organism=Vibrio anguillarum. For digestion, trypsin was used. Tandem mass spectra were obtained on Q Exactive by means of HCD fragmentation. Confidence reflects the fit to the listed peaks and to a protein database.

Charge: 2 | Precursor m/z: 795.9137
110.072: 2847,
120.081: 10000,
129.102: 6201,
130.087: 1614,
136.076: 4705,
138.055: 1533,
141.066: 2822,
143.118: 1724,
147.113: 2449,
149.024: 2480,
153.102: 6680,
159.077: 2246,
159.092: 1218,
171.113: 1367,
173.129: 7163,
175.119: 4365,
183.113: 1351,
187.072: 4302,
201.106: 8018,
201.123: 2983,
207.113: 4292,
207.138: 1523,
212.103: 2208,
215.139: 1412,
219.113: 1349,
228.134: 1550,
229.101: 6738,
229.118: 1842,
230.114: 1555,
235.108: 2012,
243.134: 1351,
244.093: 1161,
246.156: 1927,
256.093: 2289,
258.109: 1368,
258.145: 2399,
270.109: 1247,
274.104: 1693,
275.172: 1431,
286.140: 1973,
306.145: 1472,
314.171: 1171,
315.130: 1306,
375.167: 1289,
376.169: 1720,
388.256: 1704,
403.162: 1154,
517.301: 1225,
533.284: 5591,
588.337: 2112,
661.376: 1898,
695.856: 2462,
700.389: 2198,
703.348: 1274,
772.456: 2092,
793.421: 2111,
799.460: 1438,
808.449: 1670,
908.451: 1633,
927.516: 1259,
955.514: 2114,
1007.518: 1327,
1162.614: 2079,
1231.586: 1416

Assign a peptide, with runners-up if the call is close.
1. TVPMFNEALAELQK: 0.99

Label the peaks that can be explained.
120.08 is imm F | 129.10 is y1-H2O | 130.09 is y1-NH3 | 147.11 is y1 | 173.13 is a2 | 183.11 is b2-H2O | 201.12 is b2 | 258.15 is y2-NH3 | 275.17 is y2 | 314.17 is int. EAL | 315.13 is int. NEA | 376.17 is int. PMF | 388.26 is y3 | 517.30 is y4 | 588.34 is y5 | 695.86 is y12^2+ | 772.46 is y7 | 1162.61 is y10

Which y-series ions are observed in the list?
y1, y2, y3, y4, y5, y7, y10 and y12.

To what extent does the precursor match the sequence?
Theoretical m/z = 795.9134, thus error = +0.3 ppm.